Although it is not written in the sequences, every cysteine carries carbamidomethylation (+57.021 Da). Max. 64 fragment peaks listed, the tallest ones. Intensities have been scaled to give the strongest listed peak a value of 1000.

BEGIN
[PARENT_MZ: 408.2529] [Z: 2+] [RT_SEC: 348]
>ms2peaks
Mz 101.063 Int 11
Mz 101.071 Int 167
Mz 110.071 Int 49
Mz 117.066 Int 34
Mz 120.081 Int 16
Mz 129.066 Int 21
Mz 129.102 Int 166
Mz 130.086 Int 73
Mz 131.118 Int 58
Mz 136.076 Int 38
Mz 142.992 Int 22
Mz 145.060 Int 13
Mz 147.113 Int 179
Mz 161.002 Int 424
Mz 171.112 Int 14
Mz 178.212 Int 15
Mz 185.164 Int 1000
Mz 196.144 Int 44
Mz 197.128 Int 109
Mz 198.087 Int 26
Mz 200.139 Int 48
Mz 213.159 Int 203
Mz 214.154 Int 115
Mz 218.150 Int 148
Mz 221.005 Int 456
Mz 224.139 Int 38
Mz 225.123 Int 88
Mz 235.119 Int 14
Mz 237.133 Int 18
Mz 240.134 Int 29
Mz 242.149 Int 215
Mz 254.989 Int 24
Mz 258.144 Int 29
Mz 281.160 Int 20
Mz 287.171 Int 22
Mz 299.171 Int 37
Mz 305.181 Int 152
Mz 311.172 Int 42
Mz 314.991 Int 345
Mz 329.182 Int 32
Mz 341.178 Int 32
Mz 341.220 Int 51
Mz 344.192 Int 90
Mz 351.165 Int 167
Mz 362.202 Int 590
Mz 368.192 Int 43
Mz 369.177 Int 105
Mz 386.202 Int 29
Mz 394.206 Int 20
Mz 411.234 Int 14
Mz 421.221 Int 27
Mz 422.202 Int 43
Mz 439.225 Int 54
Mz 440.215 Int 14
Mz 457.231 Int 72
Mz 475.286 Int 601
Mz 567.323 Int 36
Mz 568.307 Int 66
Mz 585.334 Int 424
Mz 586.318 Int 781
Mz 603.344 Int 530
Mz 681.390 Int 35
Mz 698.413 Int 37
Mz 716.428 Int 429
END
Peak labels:
147.113 → y1 +K
218.150 → y2 +A
305.181 → y3 +S
362.202 → y4 +G
475.286 → y5 +I
603.344 → y6 +Q
716.428 → y7 +L
213.159 → b2 +VL
341.220 → b3 +Q
129.102 → y1-18
130.086 → y1-17
200.139 → y2-18
287.171 → y3-18
344.192 → y4-18
585.334 → y6-18
586.318 → y6-17
698.413 → y7-18
185.164 → a2
117.066 → int(GS-28)
145.060 → int(GS)
171.112 → int(IG)
214.154 → int(LQ-28)
240.134 → int(IGS-18)
242.149 → int(LQ)
258.144 → int(IGS)
299.171 → int(QIG)
329.182 → int(IGSA)
386.202 → int(QIGS)
101.071 → immonium Q
Candidates, best first:
- VLQIGSAK 99%
Theoretical neutral mass: 814.4913 Da
Backbone bonds with an ion: 7 of 7
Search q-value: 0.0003
Precursor neutral mass: 814.491 Da
Residues the ladder does not order: none

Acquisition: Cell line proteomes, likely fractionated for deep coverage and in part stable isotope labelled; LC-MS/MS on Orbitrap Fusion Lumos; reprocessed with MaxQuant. Protease: trypsin. Acquired on Orbitrap Fusion Lumos.